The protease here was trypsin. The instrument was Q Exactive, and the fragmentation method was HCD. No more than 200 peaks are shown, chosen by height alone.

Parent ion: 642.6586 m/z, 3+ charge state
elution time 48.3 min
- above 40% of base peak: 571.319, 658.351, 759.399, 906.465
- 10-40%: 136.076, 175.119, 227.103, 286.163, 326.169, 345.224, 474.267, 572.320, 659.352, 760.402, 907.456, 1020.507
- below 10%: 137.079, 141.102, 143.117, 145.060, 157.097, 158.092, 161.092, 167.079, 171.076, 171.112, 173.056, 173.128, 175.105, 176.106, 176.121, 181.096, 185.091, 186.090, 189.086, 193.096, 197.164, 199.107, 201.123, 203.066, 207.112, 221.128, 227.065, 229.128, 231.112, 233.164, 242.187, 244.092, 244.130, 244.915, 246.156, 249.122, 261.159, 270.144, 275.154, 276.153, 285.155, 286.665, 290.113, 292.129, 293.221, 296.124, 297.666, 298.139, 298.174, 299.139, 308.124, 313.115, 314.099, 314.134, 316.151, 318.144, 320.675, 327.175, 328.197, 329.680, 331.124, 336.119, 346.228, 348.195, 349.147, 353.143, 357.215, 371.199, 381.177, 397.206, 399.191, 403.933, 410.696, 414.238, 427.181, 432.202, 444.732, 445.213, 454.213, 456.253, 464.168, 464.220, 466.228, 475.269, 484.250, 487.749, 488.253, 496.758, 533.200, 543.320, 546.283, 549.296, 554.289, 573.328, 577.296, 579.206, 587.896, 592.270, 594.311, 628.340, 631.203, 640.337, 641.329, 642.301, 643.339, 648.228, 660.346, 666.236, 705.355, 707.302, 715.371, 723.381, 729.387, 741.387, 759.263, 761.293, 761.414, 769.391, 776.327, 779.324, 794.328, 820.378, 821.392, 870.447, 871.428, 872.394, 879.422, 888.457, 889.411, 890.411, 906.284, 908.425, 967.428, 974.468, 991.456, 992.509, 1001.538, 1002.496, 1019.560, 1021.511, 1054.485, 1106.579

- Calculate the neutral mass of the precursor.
  The expression (m/z − 1.00728) × 3 evaluates to 1924.954 Da.

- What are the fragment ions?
  136.076 [imm Y], 137.079 [imm Y isotope], 143.117 [internal VA-CO], 145.060 [internal N[Deamidated]G-CO], 157.097 [internal SP-CO], 158.092 [y1-NH3], 161.092 [internal TS-CO], 167.079 [internal SP-H2O], 171.076 [internal TS-H2O], 171.112 [internal VA], 173.056 [internal N[Deamidated]G], 173.128 [internal SL-CO], 175.119 [y1], 176.121 [y1 isotope], 185.091 [internal SP], 189.086 [internal TS], 199.107 [b4-NH3++], 201.123 [internal SL], 203.066 [internal DS], 221.128 [internal FT-CO], 227.103 [internal PE], 229.128 [y2-NH3], 231.112 [internal FT-H2O], 233.164 [internal LF-CO], 242.187 [b2], 244.092 [internal QD], 244.130 [internal KN[Deamidated]], 246.156 [y2], 249.122 [internal FT], 261.159 [internal LF], 286.163 [y5++], 286.665 [y5++ isotope], 292.129 [internal YQ], 296.124 [internal SPE-H2O], 298.139 [internal DSL-H2O], 313.115 [internal QDS-H2O], 314.134 [internal SPE], 316.151 [internal DSL], 320.675 [y6-H2O++], 326.169 [internal PEV], 327.175 [internal PEV isotope], 328.197 [y3-NH3], 329.680 [y6++], 331.124 [internal QDS], 336.119 [internal N[Deamidated]GY], 345.224 [y3], 346.228 [y3 isotope], 348.195 [internal SLF], 357.215 [b3], 371.199 [y7-H2O++], 397.206 [b4-NH3], 410.696 [b7++], 414.238 [b4], 444.732 [y8-H2O++], 454.213 [b8++], 456.253 [y4-H2O], 474.267 [y4], 475.269 [y4 isotope], 554.289 [y5-NH3], 571.319 [y5], 572.320 [y5 isotope], 573.328 [y5 2nd isotope], 577.296 [b5], 640.337 [y6-H2O], 658.351 [y6], 659.352 [y6 isotope], 705.355 [b6], 741.387 [y7-H2O], 759.399 [y7], 760.402 [y7 isotope], 820.378 [b7], 888.457 [y8-H2O], 889.411 [b8-H2O], 890.411 [b8-H2O isotope], 906.465 [y8], 992.509 [a9], 1001.538 [y9-H2O], 1002.496 [b9-H2O], 1019.560 [y9], 1020.507 [b9], 1021.511 [b9 isotope], 1106.579 [y10]

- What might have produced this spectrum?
    LKN[Deamidated]GYQDSLFTSPEVAR: 0.98

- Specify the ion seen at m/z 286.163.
  m/z 286.163: y5++, the last 5 residues (PEVAR), charge 2+.

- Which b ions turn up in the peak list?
  b2, b3, b4, b5, b6, b7, b8 and b9.

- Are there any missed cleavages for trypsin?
  1 altogether: after K2.

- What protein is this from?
  Glucose-1-phosphatase (agp, P19926), residues 265 to 281.